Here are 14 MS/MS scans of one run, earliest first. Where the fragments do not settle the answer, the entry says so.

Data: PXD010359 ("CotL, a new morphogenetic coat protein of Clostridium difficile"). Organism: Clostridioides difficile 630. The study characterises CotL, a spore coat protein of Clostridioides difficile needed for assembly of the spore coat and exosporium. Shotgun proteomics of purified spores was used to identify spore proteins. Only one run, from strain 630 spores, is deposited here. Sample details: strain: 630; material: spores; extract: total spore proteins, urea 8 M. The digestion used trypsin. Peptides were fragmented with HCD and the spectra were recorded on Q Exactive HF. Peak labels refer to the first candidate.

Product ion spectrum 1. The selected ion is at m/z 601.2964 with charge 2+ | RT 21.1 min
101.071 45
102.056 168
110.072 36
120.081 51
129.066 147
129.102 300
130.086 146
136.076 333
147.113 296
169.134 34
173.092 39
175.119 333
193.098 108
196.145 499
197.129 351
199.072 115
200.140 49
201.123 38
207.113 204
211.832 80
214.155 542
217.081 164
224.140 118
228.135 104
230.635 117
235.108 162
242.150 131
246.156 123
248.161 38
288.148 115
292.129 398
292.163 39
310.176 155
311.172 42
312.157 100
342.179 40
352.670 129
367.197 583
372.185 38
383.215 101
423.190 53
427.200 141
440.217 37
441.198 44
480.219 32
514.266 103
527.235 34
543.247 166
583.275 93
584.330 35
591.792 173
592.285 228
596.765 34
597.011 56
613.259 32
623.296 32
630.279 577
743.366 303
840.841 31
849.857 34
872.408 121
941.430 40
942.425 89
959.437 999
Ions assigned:
101.071  a1
102.056  imm E
110.072  imm H
175.119  y1
199.072  int SE-H2O
201.123  int IS
214.155  a2
217.081  int SE
224.140  b2-H2O
242.150  b2
246.156  y2
311.172  b3-H2O
312.157  b3-NH3
372.185  y6(2+)
383.215  y3
440.217  b4-H2O
441.198  b4-NH3
480.219  y8(2+)
543.247  y4
591.792  parent-H2O(2+)
592.285  parent-NH3(2+)
630.279  y5
743.366  y6
872.408  y7
941.430  y8-H2O
959.437  y8
Proposed peptide: QISELSC[Carbamidomethyl]HAR picked at isotope +1 - 0.99
Modified residues: carbamidomethylation on C7
Formula: C48H81N17O17S
Theoretical neutral mass: 1199.5717 Da
Cleavages seen: 8 of 9
Precursor neutral mass: 1200.578 Da (M+1 peak)
Order not shown by the fragments: Q1-I2

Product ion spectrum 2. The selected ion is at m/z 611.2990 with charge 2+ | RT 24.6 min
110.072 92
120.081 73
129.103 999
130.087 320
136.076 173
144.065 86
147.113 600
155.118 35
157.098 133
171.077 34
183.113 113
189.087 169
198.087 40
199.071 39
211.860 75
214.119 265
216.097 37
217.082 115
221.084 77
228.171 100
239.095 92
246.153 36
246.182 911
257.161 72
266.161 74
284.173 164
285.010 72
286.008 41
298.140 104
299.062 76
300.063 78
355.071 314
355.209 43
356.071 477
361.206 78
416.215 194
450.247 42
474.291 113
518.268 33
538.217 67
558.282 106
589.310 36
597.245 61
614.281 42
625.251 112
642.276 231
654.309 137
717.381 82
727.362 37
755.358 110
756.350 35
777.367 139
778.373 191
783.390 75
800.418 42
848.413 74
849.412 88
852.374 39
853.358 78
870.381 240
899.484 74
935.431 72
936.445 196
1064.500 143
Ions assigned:
110.072  imm H
129.103  a2
130.087  y1-NH3
136.076  imm Y
147.113  y1
157.098  b2
198.087  int GAS-H2O
214.119  b3
216.097  int GAS
266.161  y2-H2O
284.173  y2
355.209  y3
518.268  y4
589.310  y5
777.367  y7
778.373  y7 isotope
848.413  y8
849.412  y8 isotope
935.431  y9
Proposed peptide: GVGASAGMAYAHK picked at isotope +2 - 0.99
Modified residues: none
Formula: C52H82N16O16S
Theoretical neutral mass: 1218.5815 Da
Cleavages seen: 10 of 12
Precursor neutral mass: 1220.583 Da (M+2 peak)
Order not shown by the fragments: G1-V2, G7-M8

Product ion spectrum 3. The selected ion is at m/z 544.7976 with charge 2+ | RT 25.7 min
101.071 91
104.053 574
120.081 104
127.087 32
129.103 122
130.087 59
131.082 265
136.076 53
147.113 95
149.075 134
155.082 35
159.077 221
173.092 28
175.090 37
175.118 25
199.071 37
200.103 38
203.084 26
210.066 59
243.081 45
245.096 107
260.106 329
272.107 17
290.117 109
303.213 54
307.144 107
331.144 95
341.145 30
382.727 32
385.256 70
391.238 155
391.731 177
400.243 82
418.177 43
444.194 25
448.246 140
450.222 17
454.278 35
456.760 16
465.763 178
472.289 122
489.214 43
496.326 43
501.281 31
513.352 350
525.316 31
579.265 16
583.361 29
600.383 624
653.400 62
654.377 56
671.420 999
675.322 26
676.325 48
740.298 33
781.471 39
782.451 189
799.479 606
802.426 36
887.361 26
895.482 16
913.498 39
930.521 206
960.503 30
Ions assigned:
101.071  imm Q
104.053  imm M
129.103  y1-H2O
130.087  y1-NH3
131.082  a2
147.113  y1
159.077  b2
175.090  int AM-CO
200.103  int QA
203.084  int AM
260.106  int MQ
272.107  b3-H2O
290.117  b3
303.213  y2
331.144  int AMQ
391.238  y7-H2O(2+)
391.731  y7-NH3(2+)
400.243  y7(2+)
418.177  b4
454.278  int SPIR
456.760  y8-H2O(2+)
465.763  y8(2+)
489.214  b5
496.326  y4-NH3
501.281  y9(2+)
513.352  y4
583.361  y5-NH3
600.383  y5
671.420  y6
781.471  y7-H2O
782.451  y7-NH3
799.479  y7
913.498  y8-NH3
930.521  y8
Proposed peptide: SAMQASPIRK - 0.99
Modified residues: none
Formula: C45H81N15O14S
Theoretical neutral mass: 1087.5808 Da
Error: -0.2 ppm
Cleavages seen: 8 of 9
Precursor neutral mass: 1087.581 Da
Order not shown by the fragments: P7-I8

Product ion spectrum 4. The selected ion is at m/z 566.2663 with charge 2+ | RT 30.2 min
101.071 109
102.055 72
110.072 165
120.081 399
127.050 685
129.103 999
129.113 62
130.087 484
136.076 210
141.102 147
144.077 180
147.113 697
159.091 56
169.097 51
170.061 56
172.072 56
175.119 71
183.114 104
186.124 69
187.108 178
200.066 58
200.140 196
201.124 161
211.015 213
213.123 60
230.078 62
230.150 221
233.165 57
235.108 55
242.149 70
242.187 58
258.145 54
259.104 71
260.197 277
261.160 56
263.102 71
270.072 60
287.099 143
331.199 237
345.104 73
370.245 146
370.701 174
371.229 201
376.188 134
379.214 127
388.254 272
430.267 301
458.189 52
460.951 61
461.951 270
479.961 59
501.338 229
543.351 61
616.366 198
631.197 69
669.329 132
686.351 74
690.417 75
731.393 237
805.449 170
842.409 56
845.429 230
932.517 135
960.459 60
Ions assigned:
101.071  imm Q
129.103  y1-H2O
130.087  y1-NH3
144.077  a1
147.113  y1
172.072  b1
242.187  y2-H2O
259.104  a2
260.197  y2
270.072  b2-NH3
287.099  b2
345.104  int DND
370.245  y3-H2O
371.229  y3-NH3
388.254  y3
458.189  int NDDI
501.338  y4
616.366  y5
631.197  b5
731.393  y6
845.429  y7
960.459  y8
Proposed peptide: [Carbamidomethyl]-NDNDDIQIK - 0.90
Modified residues: carbamidomethylation on the N-terminus
Formula: C45H74N14O20
Theoretical neutral mass: 1130.5204 Da
Error: -2.1 ppm
Cleavages seen: 8 of 8
Precursor neutral mass: 1130.518 Da
Order not shown by the fragments: none

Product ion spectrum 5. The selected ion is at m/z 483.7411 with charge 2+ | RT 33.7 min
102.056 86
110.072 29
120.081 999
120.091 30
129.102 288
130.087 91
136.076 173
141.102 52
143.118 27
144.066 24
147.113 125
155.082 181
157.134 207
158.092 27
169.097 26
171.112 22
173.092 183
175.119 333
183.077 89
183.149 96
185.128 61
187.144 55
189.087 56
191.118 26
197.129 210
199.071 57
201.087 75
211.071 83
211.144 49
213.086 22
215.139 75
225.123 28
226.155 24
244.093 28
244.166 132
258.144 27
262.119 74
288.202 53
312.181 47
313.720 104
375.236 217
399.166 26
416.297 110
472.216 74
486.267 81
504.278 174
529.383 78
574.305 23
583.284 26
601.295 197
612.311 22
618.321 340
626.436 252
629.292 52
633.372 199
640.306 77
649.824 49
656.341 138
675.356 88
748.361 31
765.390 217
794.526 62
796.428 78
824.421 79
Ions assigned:
102.056  a1
120.081  imm F
158.092  y1-NH3
173.092  a2
175.119  y1
183.077  b2-H2O
201.087  b2
244.093  int NE
262.119  int FN
288.202  y2
375.236  y3
486.267  y4-H2O
504.278  y4
601.295  y5-NH3
618.321  y5
748.361  y6-NH3
765.390  y6
Proposed peptide: EAFNESLR picked at isotope +1 - 0.99
Modified residues: none
Formula: C41H64N12O15
Theoretical neutral mass: 964.4614 Da
Cleavages seen: 6 of 7
Precursor neutral mass: 965.468 Da (M+1 peak)
Order not shown by the fragments: E1-A2

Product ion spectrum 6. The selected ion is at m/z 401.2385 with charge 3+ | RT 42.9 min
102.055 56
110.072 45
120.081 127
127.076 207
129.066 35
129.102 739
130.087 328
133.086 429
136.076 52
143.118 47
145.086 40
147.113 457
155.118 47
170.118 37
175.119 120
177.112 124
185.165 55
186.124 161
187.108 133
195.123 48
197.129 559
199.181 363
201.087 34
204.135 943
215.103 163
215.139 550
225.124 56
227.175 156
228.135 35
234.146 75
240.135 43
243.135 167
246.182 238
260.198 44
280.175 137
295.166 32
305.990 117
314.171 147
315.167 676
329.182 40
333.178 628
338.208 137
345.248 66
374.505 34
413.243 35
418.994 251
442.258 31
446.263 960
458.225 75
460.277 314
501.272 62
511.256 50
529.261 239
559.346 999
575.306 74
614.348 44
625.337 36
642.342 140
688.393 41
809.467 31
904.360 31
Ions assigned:
102.055  imm E
129.102  y1-H2O
130.087  y1-NH3
147.113  y1
240.135  b2-H2O
246.182  y2
280.175  y5(2+)
314.171  int EAL
329.182  b3
345.248  y3
413.243  int EALV
458.225  b4
460.277  y4
511.256  b5-H2O
529.261  b5
559.346  y5
614.348  a6
642.342  b6
Proposed peptide: KEAEALVDVVK picked at isotope +1 - 0.90
Modified residues: none
Formula: C53H93N13O18
Theoretical neutral mass: 1199.6762 Da
Cleavages seen: 8 of 10
Precursor neutral mass: 1200.694 Da (M+1 peak)
Order not shown by the fragments: K1-A3

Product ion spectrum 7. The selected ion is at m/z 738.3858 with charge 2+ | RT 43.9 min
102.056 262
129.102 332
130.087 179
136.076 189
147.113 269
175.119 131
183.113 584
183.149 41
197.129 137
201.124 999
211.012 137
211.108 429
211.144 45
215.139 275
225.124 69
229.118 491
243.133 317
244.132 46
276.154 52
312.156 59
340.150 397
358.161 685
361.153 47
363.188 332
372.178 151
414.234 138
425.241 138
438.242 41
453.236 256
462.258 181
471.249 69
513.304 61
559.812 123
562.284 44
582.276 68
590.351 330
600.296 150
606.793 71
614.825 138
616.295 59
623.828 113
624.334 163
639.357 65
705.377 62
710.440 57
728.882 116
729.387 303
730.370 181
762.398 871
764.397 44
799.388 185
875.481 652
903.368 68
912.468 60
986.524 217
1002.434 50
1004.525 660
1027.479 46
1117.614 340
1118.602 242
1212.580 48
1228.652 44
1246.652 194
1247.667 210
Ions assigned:
102.056  a1
129.102  y1-H2O
130.087  y1-NH3
147.113  y1
201.124  a2
211.108  b2-H2O
215.139  int EI-CO
225.124  int EI-H2O
229.118  b2
243.133  int EI
276.154  y2
340.150  b3-H2O
358.161  b3
363.188  y3
372.178  int EIE
414.234  int IGDK
438.242  y8(2+)
453.236  b4-H2O
462.258  y4
471.249  b4
582.276  b5-H2O
590.351  y5
614.825  y11-H2O(2+)
623.828  y11(2+)
624.334  y11(2+) isotope
705.377  y6
728.882  parent-H2O(2+)
729.387  parent-H2O(2+) isotope
762.398  y7
875.481  y8
986.524  y9-H2O
1004.525  y9
1117.614  y10
1228.652  y11-H2O
1246.652  y11
Proposed peptide: EVEIEIGDKVSEK picked at isotope +1 - 0.99
Modified residues: none
Formula: C63H107N15O25
Theoretical neutral mass: 1473.7563 Da
Cleavages seen: 11 of 12
Precursor neutral mass: 1474.757 Da (M+1 peak)
Order not shown by the fragments: E1-V2

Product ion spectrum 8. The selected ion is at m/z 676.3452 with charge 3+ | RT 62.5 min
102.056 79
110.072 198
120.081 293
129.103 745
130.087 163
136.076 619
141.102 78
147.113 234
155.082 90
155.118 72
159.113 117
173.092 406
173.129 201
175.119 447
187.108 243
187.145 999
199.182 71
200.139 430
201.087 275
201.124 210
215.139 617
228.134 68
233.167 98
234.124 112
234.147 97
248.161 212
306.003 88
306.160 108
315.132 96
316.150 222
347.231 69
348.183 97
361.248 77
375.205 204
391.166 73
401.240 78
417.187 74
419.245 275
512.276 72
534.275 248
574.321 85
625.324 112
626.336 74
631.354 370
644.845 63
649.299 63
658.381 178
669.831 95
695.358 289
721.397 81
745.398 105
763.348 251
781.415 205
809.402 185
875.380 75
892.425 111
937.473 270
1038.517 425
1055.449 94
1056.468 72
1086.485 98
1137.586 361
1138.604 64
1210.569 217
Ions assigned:
102.056  imm E
120.081  imm F
129.103  y1-H2O
130.087  y1-NH3
136.076  imm Y
147.113  y1
173.092  a2
201.087  b2
234.147  y2
315.132  b3
316.150  int DLS
347.231  y3
375.205  int NFI
391.166  int ENF
625.324  y5
669.831  y12(2+)
781.415  y7
1210.569  y11
Proposed peptide: AENFIIKGEDQGVYDLSK picked at isotope +1 - 0.99
Modified residues: none
Formula: C90H140N22O31
Theoretical neutral mass: 2025.0055 Da
Cleavages seen: 9 of 17
Precursor neutral mass: 2026.014 Da (M+1 peak)
Order not shown by the fragments: A1-E2, F4-I6, G8-Q11, G12-V13, Y14-D15

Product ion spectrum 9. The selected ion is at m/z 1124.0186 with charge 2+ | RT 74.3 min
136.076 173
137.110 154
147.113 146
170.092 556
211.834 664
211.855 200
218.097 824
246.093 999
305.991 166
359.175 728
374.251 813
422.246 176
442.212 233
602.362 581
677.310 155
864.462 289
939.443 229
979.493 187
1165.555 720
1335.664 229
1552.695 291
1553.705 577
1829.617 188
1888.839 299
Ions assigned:
136.076  imm Y
218.097  a2
246.093  b2
359.175  b3
374.251  y3
442.212  b4-H2O
602.362  y5
677.310  b6-NH3
864.462  y7
979.493  y8
1165.555  y10
1335.664  y12
1552.695  y14
1553.705  y14 isotope
Proposed peptide: NMITAYGC[Carbamidomethyl]GIGEDFDIDKAR picked at isotope +1 - 0.90
Modified residues: carbamidomethylation on C8
Formula: C95H148N26O33S2
Theoretical neutral mass: 2245.0144 Da
Cleavages seen: 9 of 19
Precursor neutral mass: 2246.023 Da (M+1 peak)
Order not shown by the fragments: N1-M2, T4-Y6, G7-C8, G9-I10, G11-E12, F14-D15, I16-D17, K18-R20

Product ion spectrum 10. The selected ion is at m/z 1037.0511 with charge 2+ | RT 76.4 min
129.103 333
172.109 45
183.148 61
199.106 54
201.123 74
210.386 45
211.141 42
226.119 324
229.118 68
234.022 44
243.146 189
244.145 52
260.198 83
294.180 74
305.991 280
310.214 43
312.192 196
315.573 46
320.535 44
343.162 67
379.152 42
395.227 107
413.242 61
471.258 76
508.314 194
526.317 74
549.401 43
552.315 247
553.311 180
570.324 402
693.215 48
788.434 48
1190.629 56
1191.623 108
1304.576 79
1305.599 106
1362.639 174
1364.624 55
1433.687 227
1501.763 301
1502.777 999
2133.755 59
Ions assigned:
129.103  y1-H2O
183.148  a2
211.141  b2
260.198  y2
294.180  b3-H2O
312.192  b3
508.314  b5-H2O
526.317  b5
1362.639  y15
1433.687  y16
Proposed peptide: IPTLTIAGSDSSGGAGIQADLK picked at isotope +1 - 0.90
Modified residues: none
Formula: C88H150N24O33
Theoretical neutral mass: 2071.0797 Da
Cleavages seen: 6 of 21
Precursor neutral mass: 2072.088 Da (M+1 peak)
Order not shown by the fragments: I1-P2, L4-T5, G8-D20, L21-K22

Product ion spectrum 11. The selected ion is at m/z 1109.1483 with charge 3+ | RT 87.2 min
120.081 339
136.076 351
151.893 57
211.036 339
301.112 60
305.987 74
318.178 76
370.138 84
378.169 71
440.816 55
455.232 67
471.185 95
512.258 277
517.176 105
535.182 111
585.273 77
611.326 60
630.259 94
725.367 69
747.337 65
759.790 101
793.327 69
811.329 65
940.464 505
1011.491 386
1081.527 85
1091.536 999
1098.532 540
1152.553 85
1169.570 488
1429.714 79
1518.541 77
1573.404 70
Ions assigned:
120.081  imm F
136.076  imm Y
301.112  int EGN
318.178  y3
370.138  b5-H2O
455.232  y4
471.185  b6-CH4SO
512.258  y5
517.176  b6-H2O
535.182  b6
611.326  y6
630.259  b7-H2O
725.367  y7
793.327  b8-H2O
811.329  b8
940.464  y10
1011.491  y11
1098.532  y12
1152.553  y13-NH3
1169.570  y13
1429.714  y15
Proposed peptide: SGDGAM[Oxidation]LYDYEGNEYVDFLASAGSANVGHGNK picked at isotope +1 - 0.70; SGDGAM[Oxidation]LYDYEGN[Deamidated]EYVDFLASAGSANVGHGNK - 0.20
Deamidation and a 13C precursor both add about 1 Da.
Precursor neutral mass: 3324.423 Da (M+1 peak)

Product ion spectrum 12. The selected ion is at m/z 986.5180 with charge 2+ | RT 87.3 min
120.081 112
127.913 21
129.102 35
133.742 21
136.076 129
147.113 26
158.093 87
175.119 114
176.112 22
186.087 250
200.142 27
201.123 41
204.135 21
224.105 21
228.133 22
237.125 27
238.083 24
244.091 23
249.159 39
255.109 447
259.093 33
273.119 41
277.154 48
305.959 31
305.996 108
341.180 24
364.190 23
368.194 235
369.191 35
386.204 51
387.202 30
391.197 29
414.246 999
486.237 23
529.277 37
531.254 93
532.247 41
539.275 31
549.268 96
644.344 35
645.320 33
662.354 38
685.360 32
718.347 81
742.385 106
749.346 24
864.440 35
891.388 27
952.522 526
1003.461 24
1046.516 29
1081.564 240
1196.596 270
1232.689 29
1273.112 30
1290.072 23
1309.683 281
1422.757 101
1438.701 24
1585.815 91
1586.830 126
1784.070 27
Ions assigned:
136.076  imm Y
158.093  a2
175.119  y1
186.087  b2
201.123  int SI
228.133  int IGG
249.159  int IY-CO
255.109  b3-H2O
273.119  b3
277.154  int IY
368.194  b4-H2O
386.204  b4
414.246  y4
529.277  y5
531.254  b5-H2O
549.268  b5
644.344  b6-H2O
645.320  b6-NH3
662.354  b6
685.360  y7
742.385  y8
952.522  y10
1081.564  y11
1196.596  y12
1309.683  y13
1422.757  y14
1585.815  y15
1586.830  y15 isotope
Proposed peptide: NASIYILDEPIGGVDPAAR picked at isotope +1 - 0.99
Modified residues: none
Formula: C87H139N23O29
Theoretical neutral mass: 1970.0109 Da
Cleavages seen: 13 of 18
Precursor neutral mass: 1971.021 Da (M+1 peak)
Order not shown by the fragments: N1-A2, P10-I11, G13-V14, P16-A18

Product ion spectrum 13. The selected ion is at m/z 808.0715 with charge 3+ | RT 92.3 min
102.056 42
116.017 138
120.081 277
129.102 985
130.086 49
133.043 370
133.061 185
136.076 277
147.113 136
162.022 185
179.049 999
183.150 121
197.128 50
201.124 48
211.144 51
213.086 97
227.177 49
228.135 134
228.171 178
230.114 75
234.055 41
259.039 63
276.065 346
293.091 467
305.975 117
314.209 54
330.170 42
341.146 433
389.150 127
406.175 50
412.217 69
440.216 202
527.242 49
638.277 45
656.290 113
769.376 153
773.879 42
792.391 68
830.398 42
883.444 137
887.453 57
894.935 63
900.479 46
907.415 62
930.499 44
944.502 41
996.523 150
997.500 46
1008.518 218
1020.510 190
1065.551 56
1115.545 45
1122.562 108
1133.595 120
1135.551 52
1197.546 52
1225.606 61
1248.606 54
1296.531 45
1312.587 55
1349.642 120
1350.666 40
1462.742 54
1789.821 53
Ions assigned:
102.056  imm E
133.043  imm C(cam)
136.076  imm Y
179.049  y1
211.144  b2-NH3
228.171  b2
276.065  y2-NH3
293.091  y2
341.146  int PDQ
389.150  y3-NH3
406.175  y3
440.216  int PDQV
527.242  int PDQVS
656.290  int PDQVSE
883.444  b8
887.453  b15(2+)
996.523  b9
1008.518  b17(2+)
1197.546  y9
1312.587  y10
Proposed peptide: VKPDQVSEILDTYRELELNC[Carbamidomethyl] picked at isotope +1 - 0.90
Modified residues: carbamidomethylation on C20
Formula: C104H169N27O37S
Theoretical neutral mass: 2420.1893 Da
Cleavages seen: 9 of 19
Precursor neutral mass: 2421.193 Da (M+1 peak)
Order not shown by the fragments: V1-K2, P3-E8, T12-E15, L16-E17

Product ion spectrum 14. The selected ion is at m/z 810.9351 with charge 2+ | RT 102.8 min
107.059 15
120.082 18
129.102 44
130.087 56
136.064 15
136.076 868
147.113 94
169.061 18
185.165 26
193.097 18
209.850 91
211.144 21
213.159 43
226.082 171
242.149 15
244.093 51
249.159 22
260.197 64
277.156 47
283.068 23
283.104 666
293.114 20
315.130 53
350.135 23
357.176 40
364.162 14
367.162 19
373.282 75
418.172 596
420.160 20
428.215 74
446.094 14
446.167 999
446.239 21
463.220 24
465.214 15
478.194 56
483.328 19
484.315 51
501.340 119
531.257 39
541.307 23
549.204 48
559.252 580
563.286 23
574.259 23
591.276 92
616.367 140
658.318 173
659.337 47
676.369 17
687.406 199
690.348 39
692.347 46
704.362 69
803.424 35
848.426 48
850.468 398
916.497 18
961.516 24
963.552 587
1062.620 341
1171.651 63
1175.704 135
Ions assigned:
129.102  y1-H2O
130.087  y1-NH3
136.076  imm Y
147.113  y1
169.061  b2
185.165  int LV-CO
213.159  int LV
226.082  b3
242.149  int QL
244.093  int DQ
249.159  int YL-CO
260.197  y2
277.156  int YL
283.104  b4
315.130  int ADQ
350.135  int YAD
357.176  int DQL
373.282  y3
418.172  a5
428.215  int ADQL
446.167  b5
463.220  int LYAD
478.194  int YADQ
483.328  y4-H2O
484.315  y4-NH3
501.340  y4
531.257  a6
559.252  b6
616.367  y5
658.318  b7
687.406  y6
850.468  y7
963.552  y8
1062.620  y9
1175.704  y10
Proposed peptide: AN[Ammonia-loss]GGYLVLYADQLLK - 0.70
Precursor neutral mass: 1619.856 Da